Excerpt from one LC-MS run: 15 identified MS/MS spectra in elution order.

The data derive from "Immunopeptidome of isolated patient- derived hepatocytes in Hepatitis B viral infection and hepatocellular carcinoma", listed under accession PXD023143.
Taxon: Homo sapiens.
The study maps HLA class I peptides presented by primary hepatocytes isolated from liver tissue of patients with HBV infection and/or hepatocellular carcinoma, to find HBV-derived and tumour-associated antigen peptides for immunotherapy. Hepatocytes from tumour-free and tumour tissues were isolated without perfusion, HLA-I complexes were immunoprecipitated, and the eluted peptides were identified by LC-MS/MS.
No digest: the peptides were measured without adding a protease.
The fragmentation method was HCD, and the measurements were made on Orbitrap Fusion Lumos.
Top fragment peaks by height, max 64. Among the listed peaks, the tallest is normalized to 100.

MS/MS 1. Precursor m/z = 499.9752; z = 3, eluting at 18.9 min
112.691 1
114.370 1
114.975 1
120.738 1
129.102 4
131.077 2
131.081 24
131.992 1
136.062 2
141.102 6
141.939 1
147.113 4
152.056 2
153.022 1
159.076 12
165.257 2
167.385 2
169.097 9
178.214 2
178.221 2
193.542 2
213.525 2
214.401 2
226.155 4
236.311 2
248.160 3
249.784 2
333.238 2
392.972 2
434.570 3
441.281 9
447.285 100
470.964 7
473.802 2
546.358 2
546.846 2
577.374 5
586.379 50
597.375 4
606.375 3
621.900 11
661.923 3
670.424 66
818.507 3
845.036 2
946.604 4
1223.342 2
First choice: SAPAPKKGSKKAVTK
Reliability: confident
Labelled peaks:
147.113	y1
248.160	y2
546.358	y5
818.507	y8
946.604	y9
473.802	y9^2
586.379	y11^2
621.900	y12^2
670.424	y13^2
447.285	y13^3
470.964	y14^3
159.076	b2
129.102	y1-H2O
577.374	y11-H2O^2
131.081	a2
141.102	internal-AP-CO
169.097	internal-AP
226.155	internal-PK

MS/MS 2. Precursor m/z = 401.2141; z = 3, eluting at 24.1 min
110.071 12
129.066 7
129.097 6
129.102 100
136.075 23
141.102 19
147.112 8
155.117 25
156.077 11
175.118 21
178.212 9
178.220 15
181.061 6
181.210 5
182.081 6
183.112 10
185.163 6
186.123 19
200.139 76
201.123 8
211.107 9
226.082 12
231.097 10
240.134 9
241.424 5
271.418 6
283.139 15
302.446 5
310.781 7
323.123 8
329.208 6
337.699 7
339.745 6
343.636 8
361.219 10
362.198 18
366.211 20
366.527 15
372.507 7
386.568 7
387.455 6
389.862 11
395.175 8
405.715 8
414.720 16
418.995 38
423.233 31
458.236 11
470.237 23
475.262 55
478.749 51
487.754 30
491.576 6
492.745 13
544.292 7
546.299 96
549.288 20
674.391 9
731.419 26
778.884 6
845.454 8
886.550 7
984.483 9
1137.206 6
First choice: NIENGKANSVR
Reliability: confident
Labelled peaks:
175.118	y1
361.219	y3
475.262	y4
546.299	y5
674.391	y6
337.699	y6^2
731.419	y7
366.211	y7^2
845.454	y8
423.233	y8^2
487.754	y9^2
544.292	y10^2
458.236	y4-NH3
414.720	y8-NH3^2
478.749	y9-H2O^2
211.107	b2-NH3
200.139	a2
186.123	internal-GK

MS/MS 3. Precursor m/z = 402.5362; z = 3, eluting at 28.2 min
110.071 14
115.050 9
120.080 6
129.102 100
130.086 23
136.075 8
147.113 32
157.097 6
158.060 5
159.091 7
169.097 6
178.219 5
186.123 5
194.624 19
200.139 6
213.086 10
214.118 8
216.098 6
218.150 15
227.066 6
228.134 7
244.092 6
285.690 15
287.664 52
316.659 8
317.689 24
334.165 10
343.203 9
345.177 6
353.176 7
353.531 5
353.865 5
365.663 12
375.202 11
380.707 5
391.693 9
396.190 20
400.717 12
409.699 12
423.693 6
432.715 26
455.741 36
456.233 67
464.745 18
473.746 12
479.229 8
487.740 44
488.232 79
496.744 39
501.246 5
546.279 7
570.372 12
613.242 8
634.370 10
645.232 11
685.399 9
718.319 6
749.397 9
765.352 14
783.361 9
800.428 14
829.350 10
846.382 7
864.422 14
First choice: GGVQDDM(+15.99)RIAK
Reliability: confident
Labelled peaks:
147.113	y1
218.150	y2
634.370	y5
317.689	y5^2
749.397	y6
375.202	y6^2
864.422	y7
432.715	y7^2
496.744	y8^2
546.279	y9^2
115.050	b2
214.118	b3
129.102	y1-H2O
130.086	y1-NH3
200.139	y2-H2O
570.372	y5-CH4SO
285.690	y5-CH4SO^2
685.399	y6-CH4SO
343.203	y6-CH4SO^2
800.428	y7-CH4SO
400.717	y7-CH4SO^2
464.745	y8-CH4SO^2
487.740	y8-H2O^2
488.232	y8-NH3^2
186.123	a3

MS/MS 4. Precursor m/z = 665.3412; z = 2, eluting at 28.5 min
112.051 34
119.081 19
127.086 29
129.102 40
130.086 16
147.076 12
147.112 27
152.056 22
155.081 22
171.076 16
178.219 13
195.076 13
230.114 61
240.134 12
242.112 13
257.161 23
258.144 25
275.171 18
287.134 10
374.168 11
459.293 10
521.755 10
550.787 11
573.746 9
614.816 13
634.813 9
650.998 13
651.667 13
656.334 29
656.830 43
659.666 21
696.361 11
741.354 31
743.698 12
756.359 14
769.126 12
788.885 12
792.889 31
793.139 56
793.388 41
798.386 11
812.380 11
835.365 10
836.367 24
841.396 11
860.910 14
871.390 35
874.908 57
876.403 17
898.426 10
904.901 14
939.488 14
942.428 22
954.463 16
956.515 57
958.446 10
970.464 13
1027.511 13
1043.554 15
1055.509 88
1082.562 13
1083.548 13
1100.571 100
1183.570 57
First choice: TQGSPERDALQK
Reliability: confident
Labelled peaks:
147.112	y1
275.171	y2
459.293	y4
956.515	y8
1043.554	y9
1100.571	y10
550.787	y10^2
614.816	y11^2
230.114	b2
287.134	b3
374.168	b4
756.359	b7
871.390	b8
942.428	b9
1055.509	b10
1183.570	b11
129.102	y1-H2O
130.086	y1-NH3
257.161	y2-H2O
258.144	y2-NH3
939.488	y8-NH3
1082.562	y10-H2O
1083.548	y10-NH3
1027.511	a10
656.334	precursor-H2O^2
656.830	precursor-NH3^2
242.112	internal-GSP

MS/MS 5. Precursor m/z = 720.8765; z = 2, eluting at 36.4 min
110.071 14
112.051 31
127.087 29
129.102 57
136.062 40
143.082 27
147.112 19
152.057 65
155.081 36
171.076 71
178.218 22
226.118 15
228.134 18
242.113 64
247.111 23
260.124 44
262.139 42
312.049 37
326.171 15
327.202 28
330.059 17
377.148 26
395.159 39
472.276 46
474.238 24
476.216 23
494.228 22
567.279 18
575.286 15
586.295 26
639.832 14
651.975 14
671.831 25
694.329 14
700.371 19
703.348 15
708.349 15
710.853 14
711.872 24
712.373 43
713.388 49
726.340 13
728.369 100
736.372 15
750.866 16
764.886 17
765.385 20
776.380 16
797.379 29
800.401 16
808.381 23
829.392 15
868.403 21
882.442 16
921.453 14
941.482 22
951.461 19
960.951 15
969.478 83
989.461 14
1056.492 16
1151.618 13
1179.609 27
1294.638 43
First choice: RVSQDAAPGSPLDK
Reliability: probable
Labelled peaks:
147.112	y1
262.139	y2
472.276	y4
713.388	y7
586.295	b5
728.369	b7
882.442	b9
969.478	b10
1179.609	b12
1294.638	b13
129.102	y1-H2O
951.461	b10-H2O
700.371	a7
941.482	a10
1151.618	a12
711.872	precursor-H2O^2
226.118	internal-APG
242.113	internal-PGS
326.171	internal-PLD
567.279	internal-PGSPLD

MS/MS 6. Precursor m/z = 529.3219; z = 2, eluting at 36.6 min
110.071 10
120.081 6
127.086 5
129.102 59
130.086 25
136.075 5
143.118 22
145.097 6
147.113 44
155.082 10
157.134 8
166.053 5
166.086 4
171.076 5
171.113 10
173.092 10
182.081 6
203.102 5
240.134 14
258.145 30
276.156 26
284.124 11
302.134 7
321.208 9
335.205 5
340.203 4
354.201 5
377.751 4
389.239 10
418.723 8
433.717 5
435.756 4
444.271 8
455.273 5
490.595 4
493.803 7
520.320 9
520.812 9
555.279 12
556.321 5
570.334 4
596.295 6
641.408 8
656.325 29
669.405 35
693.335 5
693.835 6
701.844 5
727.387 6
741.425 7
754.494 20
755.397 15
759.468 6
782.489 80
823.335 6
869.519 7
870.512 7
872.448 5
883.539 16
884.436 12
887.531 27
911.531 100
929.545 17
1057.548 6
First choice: AVQRTLLEK
Reliability: confident
Labelled peaks:
147.113	y1
276.156	y2
389.239	y3
759.468	y6
887.531	y7
444.271	y7^2
493.803	y8^2
171.113	b2
455.273	b4
556.321	b5
669.405	b6
335.205	b6^2
782.489	b7
911.531	b8
129.102	y1-H2O
130.086	y1-NH3
258.145	y2-H2O
869.519	y7-H2O
870.512	y7-NH3
435.756	y7-NH3^2
143.118	a2
641.408	a6
754.494	a7
883.539	a8
520.320	precursor-H2O^2
520.812	precursor-NH3^2

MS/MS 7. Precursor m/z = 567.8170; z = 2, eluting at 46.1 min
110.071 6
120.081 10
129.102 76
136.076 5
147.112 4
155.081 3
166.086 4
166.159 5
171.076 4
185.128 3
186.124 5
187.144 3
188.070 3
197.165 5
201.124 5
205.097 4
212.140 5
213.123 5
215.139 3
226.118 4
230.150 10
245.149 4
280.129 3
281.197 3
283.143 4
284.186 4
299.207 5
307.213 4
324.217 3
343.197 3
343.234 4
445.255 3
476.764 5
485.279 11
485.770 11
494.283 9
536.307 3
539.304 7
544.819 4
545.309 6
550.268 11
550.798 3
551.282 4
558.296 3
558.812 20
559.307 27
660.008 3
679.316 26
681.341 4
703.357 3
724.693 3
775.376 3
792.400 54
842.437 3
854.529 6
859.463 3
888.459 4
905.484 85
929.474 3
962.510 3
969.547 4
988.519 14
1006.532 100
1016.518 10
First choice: KTILERNNF
Reliability: confident
Labelled peaks:
166.086	y1
280.129	y2
550.268	y4
679.316	y5
792.400	y6
905.484	y7
1006.532	y8
230.150	b2
343.234	b3
969.547	b8
485.279	b8^2
775.376	y6-NH3
888.459	y7-NH3
988.519	y8-H2O
212.140	b2-H2O
213.123	b2-NH3
476.764	b8-NH3^2
558.812	precursor-H2O^2
559.307	precursor-NH3^2
187.144	internal-TI-CO
215.139	internal-TI
120.081	imm F

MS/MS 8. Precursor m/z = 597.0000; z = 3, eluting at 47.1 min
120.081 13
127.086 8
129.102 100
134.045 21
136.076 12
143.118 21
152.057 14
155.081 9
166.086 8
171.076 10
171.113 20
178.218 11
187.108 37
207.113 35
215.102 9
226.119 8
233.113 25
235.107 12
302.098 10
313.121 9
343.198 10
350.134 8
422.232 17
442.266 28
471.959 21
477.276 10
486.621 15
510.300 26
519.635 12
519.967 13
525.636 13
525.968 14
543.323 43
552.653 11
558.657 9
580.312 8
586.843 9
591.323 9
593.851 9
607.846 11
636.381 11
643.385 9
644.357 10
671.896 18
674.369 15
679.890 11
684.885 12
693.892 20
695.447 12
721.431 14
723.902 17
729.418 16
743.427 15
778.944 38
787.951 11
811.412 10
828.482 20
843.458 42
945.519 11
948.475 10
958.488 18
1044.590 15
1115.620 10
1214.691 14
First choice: DVKVYGKGNPTKVVAVD
Reliability: confident
Labelled peaks:
134.045	y1
233.113	y2
828.482	y8
674.369	y13^2
723.902	y14^2
787.951	y15^2
525.636	y15^3
558.657	y16^3
215.102	b2
343.198	b3
442.266	b4
580.312	b11^2
644.357	b12^2
693.892	b13^2
743.427	b14^2
778.944	b15^2
684.885	b13-H2O^2
187.108	a2
591.323	precursor-NH3^3
136.076	imm Y
525.968	y15^3 isotope

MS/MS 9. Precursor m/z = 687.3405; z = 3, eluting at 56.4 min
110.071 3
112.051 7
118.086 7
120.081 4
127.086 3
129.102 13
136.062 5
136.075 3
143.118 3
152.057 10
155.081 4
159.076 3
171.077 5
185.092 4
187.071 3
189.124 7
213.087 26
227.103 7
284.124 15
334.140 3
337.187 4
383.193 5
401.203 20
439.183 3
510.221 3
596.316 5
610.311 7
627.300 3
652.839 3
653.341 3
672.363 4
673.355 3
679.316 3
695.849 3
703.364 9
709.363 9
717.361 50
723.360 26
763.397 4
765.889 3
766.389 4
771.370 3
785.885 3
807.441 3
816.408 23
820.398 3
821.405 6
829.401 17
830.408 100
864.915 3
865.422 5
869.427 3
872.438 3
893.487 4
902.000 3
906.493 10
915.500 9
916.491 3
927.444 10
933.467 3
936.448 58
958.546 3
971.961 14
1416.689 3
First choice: VDSRSQGRFLGTEPEPDAV
Reliability: probable
Labelled peaks:
118.086	y1
189.124	y2
401.203	y4
627.300	y6
652.839	b12^2
717.361	b13^2
765.889	b14^2
830.408	b15^2
936.448	b17^2
971.961	b18^2
383.193	y4-H2O
284.124	b3-H2O
869.427	b8-NH3
1416.689	b13-NH3
821.405	b15-H2O^2
927.444	b17-H2O^2
159.076	internal-GT
185.092	internal-PD-CO
187.071	internal-DA
213.087	internal-PD
227.103	internal-EP
439.183	internal-PEPD
510.221	internal-PEPDA
120.081	imm F
653.341	b12^2 isotope
766.389	b14^2 isotope

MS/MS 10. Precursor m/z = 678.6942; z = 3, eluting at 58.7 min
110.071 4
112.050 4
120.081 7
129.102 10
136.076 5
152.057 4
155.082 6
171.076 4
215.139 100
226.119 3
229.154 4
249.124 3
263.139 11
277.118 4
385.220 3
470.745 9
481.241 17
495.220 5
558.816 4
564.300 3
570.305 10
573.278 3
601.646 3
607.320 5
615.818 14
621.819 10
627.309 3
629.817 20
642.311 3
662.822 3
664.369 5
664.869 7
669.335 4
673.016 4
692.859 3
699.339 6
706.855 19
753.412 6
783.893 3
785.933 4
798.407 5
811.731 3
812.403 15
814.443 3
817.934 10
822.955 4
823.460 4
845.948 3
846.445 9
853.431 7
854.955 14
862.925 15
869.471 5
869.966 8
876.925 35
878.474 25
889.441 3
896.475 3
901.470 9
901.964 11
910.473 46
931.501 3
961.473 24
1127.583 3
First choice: IRDKGTM(+15.99)LGKIEFEGQPV
Reliability: probable
Labelled peaks:
215.139	y2
385.220	b3
931.501	b8
558.816	b10^2
753.412	b13^2
817.934	b14^2
846.445	b15^2
910.473	b16^2
901.470	b16-H2O^2
901.964	b16-NH3^2
673.016	precursor-NH3^3
120.081	imm F

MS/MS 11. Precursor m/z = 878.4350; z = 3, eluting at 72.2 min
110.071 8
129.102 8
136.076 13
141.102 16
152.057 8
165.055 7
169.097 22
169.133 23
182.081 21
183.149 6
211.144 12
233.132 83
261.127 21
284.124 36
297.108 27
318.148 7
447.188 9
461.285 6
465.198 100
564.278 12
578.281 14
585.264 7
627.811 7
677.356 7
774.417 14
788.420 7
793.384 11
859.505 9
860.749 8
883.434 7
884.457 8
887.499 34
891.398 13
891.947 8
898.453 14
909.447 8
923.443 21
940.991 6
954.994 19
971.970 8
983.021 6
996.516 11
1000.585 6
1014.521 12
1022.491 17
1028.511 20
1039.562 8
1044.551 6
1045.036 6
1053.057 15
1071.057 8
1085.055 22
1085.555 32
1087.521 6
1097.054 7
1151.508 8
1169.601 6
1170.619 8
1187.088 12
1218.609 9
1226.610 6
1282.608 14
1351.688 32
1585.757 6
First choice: M(+15.99)IGENVDEKHLPTLDHPIIPADY
Reliability: confident
Labelled peaks:
182.081	y1
297.108	y2
465.198	y4
578.281	y5
788.420	y7
1351.688	y12
1187.088	y21^2
261.127	b2
318.148	b3
447.188	b4
585.264	b10^2
1282.608	b11
923.443	b16^2
971.970	b17^2
1028.511	b18^2
1085.055	b19^2
1226.610	b22^2
1022.491	y9-H2O
1151.508	b10-H2O
1218.609	b11-CH4SO
233.132	a2
141.102	internal-PA-CO
169.097	internal-PA
183.149	internal-LP-CO
211.144	internal-LP
284.124	internal-PAD
461.285	internal-HPII
564.278	internal-PTLDH
110.071	imm H
136.076	imm Y
1085.555	b19^2 isotope

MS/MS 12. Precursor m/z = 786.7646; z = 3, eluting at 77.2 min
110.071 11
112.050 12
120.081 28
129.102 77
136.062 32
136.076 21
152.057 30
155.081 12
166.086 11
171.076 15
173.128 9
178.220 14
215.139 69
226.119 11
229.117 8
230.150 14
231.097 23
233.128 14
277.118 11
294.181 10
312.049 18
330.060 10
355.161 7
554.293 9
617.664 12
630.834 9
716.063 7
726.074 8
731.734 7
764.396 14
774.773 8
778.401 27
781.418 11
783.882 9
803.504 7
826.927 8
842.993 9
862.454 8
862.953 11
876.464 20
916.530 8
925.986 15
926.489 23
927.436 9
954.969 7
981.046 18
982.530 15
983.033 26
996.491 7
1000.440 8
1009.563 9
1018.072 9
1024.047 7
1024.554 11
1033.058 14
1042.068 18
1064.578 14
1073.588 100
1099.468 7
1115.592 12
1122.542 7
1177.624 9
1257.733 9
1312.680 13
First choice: KFLEEATRVSQEHPVVLTKF
Reliability: probable
Labelled peaks:
166.086	y1
294.181	y2
803.504	y7
1042.068	y18^2
1115.592	y19^2
778.401	b13^2
826.927	b14^2
876.464	b15^2
925.986	b16^2
982.530	b17^2
1033.058	b18^2
1024.047	b18-H2O^2
1024.554	b18-NH3^2
110.071	imm H
120.081	imm F
926.489	b16^2 isotope
983.033	b17^2 isotope

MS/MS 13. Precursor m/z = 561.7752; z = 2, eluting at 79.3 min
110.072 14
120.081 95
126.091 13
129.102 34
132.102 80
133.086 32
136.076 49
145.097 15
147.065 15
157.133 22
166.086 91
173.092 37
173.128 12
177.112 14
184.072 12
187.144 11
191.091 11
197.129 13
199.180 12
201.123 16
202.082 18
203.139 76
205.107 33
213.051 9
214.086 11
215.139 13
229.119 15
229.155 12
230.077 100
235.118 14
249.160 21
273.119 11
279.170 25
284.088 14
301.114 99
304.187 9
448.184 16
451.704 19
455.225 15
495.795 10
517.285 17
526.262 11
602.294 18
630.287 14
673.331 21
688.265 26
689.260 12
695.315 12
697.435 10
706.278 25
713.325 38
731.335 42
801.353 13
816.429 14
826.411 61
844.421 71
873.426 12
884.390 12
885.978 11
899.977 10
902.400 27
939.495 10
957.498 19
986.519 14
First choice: NDAFGGGSLTAL
Reliability: confident
Labelled peaks:
132.102	y1
203.139	y2
304.187	y3
230.077	b2
301.114	b3
448.184	b4
706.278	b8
213.051	b2-NH3
284.088	b3-NH3
688.265	b8-H2O
801.353	b9-H2O
902.400	b10-H2O
202.082	a2
273.119	a3
120.081	imm F

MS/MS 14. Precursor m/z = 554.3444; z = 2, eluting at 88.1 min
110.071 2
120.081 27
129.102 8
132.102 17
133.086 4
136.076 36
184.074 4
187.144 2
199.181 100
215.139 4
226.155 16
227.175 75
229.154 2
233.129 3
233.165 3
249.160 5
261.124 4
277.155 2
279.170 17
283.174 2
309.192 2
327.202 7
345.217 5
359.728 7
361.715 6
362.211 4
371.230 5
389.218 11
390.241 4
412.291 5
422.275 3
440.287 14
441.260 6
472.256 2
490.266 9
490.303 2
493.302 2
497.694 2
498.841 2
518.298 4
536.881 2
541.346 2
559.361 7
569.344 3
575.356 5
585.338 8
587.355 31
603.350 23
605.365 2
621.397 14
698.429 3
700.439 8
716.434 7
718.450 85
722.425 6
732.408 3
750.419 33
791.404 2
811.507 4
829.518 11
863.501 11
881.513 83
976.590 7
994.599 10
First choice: ILYPKTLFL
Reliability: confident
Labelled peaks:
132.102	y1
279.170	y2
493.302	y4
621.397	y5
718.450	y6
359.728	y6^2
881.513	y7
441.260	y7^2
994.599	y8
227.175	b2
390.241	b3
716.434	b6
829.518	b7
976.590	b8
700.439	y6-H2O
863.501	y7-H2O
698.429	b6-H2O
811.507	b7-H2O
199.181	a2
187.144	internal-TL-CO
215.139	internal-TL
226.155	internal-PK
233.129	internal-YP-CO
249.160	internal-LY-CO
261.124	internal-YP
277.155	internal-LY
309.192	internal-PKT-H2O
327.202	internal-PKT
389.218	internal-YPK
440.287	internal-PKTL
490.266	internal-YPKT
490.303	internal-KTLF
587.355	internal-PKTLF
120.081	imm F
136.076	imm Y

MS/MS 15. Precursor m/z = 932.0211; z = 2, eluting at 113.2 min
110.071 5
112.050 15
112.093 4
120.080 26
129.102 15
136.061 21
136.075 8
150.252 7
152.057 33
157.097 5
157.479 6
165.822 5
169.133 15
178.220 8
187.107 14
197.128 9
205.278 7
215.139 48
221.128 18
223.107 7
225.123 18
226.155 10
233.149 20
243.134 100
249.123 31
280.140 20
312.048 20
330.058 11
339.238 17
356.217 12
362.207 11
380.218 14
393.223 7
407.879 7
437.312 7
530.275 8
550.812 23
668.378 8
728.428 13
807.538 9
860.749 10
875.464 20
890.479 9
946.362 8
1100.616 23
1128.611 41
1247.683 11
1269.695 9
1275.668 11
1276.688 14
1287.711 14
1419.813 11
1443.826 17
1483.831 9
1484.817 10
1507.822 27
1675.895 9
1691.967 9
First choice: ELIPLKIFEM(+15.99)GPVFTL
Reliability: probable
Labelled peaks:
233.149	y2
380.218	y3
1507.822	y13
243.134	b2
356.217	b3
807.538	b7
1287.711	b11
1483.831	b13
362.207	y3-H2O
1443.826	y13-CH4SO
225.123	b2-H2O
1269.695	b11-H2O
215.139	a2
339.238	internal-PLK
437.312	internal-LIPL
120.080	imm F